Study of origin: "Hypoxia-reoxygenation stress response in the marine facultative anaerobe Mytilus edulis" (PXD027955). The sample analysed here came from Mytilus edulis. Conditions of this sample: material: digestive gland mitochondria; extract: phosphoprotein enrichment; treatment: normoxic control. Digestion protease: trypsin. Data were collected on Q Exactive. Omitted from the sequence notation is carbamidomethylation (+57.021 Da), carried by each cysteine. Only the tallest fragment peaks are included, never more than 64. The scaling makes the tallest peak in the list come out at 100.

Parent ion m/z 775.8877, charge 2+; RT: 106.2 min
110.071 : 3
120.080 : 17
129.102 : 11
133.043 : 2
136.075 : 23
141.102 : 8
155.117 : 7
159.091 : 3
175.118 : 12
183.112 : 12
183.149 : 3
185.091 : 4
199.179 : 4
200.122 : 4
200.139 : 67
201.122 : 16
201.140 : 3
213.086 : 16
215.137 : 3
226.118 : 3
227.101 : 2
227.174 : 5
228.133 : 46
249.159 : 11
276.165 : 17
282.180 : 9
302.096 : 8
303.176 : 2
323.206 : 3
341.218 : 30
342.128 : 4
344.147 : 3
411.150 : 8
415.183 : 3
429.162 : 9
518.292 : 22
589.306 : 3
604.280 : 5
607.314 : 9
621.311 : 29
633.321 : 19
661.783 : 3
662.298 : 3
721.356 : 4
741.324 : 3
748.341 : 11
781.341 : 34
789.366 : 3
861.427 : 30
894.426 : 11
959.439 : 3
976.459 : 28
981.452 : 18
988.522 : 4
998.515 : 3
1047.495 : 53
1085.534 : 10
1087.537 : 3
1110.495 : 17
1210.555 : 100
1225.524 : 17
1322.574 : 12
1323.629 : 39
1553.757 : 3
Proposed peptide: NLIYADIDDIETR 0.99
Mods: none | Elemental formula: C67H107N17O25 | Theoretical neutral mass: 1549.7624 Da | Precursor error: -1.0 ppm | Matched intensity: 59% | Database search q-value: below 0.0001 | Species: Mytilus edulis | Order not fixed by the main ion series: N1-L2, I10-E11
Identified fragments:
ion	m/z
y1	175.118
y2	276.165
y4	518.292
y5	633.321
y6	748.341
y7	861.427
y8	976.459
y9	1047.495
y10	1210.555
y11	1323.629
b2	228.133
b3	341.218
y8-NH3	959.439
b3-H2O	323.206
a2	200.139
int. LI-CO	199.179
int. LI	227.174
int. DID	344.147
int. ADID	415.183
immonium Y	136.075
a2 isotope	201.140